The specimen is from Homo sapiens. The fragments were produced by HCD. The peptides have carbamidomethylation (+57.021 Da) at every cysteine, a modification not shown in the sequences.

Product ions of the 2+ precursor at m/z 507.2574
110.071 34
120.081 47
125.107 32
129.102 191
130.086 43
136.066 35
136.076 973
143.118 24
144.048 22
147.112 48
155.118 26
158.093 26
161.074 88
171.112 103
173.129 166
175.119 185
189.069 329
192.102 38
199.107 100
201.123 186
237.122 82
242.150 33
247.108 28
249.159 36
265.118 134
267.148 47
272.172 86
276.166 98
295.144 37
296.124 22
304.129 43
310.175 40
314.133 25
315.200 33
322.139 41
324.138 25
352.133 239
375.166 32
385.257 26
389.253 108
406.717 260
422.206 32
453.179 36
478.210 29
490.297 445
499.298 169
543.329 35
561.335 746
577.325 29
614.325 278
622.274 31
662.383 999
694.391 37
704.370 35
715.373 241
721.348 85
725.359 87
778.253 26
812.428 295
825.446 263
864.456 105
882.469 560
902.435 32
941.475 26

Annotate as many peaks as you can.
662.383 -> y6; 136.076 -> imm Y; 561.335 -> y5; 882.469 -> y8; 490.297 -> y4; 189.069 -> b2; 825.446 -> y7; 352.133 -> b3; 175.119 -> y1; 265.118 -> YT internal; 389.253 -> y3; 864.456 -> y8-H2O; 276.166 -> y2; 161.074 -> a2; 237.122 -> YT-CO internal; 304.129 -> GYT-H2O internal; 322.139 -> GYT internal; 453.179 -> b4; 543.329 -> y5-H2O; 247.108 -> YT-H2O internal; 158.093 -> y1-NH3; 324.138 -> a3

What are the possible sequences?
MGYTATLTR
Confidence in the match: 0.99